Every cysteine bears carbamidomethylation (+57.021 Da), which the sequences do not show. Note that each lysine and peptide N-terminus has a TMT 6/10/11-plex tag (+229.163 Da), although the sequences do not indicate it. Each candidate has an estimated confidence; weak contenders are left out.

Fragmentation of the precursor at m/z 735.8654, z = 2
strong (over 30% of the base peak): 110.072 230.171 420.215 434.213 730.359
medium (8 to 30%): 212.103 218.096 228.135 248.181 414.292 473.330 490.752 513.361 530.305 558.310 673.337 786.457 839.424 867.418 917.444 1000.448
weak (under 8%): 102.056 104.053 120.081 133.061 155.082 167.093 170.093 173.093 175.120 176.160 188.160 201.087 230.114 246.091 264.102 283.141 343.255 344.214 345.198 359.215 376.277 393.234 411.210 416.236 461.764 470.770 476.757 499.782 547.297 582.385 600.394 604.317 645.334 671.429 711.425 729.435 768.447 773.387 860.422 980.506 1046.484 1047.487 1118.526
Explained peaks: 133.061 -> y1, 264.102 -> y2, 604.317 -> y5, 344.214 -> b1, 558.310 -> b3, 673.337 -> b4, 730.359 -> b5, 867.418 -> b6, 434.213 -> b6++, 980.506 -> b7, 490.752 -> b7++, 547.297 -> b8++, 246.091 -> y2-H2O, 839.424 -> a6, 228.135 -> internal-IN, 104.053 -> immonium M, 110.072 -> immonium H, 230.171 -> whole tag
Candidates, best first: {"NVDDGHIINMN": "99%"}
Molecular formula: C58[13C]4H100N17[15N]O21S | Precursor error: +1.8 ppm | Backbone bonds with an ion: 9 of 10 | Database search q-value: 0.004 | Protein: Dehydrogenase/reductase SDR family member 11 (LOC100695275, I3K7N9) | Position in protein: 135-145 | Organism: Oreochromis niloticus | Residues whose order the peaks leave open: V2-D3

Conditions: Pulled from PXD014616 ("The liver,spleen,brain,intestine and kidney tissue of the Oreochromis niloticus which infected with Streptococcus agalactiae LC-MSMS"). This one is from Oreochromis niloticus niloticus. Sample conditions: fraction: 5. Digestion enzyme: trypsin. Instrument: Q Exactive; fragmentation: HCD.